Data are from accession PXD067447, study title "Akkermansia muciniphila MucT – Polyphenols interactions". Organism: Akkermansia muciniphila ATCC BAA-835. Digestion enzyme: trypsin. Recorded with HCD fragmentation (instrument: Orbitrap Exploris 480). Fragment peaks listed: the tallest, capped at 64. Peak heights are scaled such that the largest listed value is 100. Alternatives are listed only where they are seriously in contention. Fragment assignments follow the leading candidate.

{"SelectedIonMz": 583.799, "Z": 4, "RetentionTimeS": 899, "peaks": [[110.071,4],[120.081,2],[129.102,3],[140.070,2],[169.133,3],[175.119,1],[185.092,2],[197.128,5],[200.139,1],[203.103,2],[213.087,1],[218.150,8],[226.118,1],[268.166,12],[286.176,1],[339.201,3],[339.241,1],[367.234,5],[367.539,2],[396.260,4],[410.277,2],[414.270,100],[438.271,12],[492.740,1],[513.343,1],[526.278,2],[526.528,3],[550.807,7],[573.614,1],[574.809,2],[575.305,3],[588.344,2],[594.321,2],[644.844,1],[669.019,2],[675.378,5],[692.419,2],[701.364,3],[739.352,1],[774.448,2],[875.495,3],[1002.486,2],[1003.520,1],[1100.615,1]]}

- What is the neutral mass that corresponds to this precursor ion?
  It comes to 2331.167 Da, via (m/z − 1.00728) × 4.

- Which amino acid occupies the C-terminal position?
  R = arginine.

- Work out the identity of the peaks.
  y1	175.119
y5	588.344
y6	675.378
y7	774.448
y8	875.495
y10	1100.615
y10^2+	550.807
y10^3+	367.539
y11^2+	594.321
y12^2+	644.844
y19^3+	669.019
y20^3+	701.364
y20^4+	526.278
b7	739.352
b2-H2O	213.087
a2	203.103
immonium F	120.081
y20^4+ 13C	526.528

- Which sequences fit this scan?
  #1 ETPPEKGGFTTSPQTVSGVKER - 99%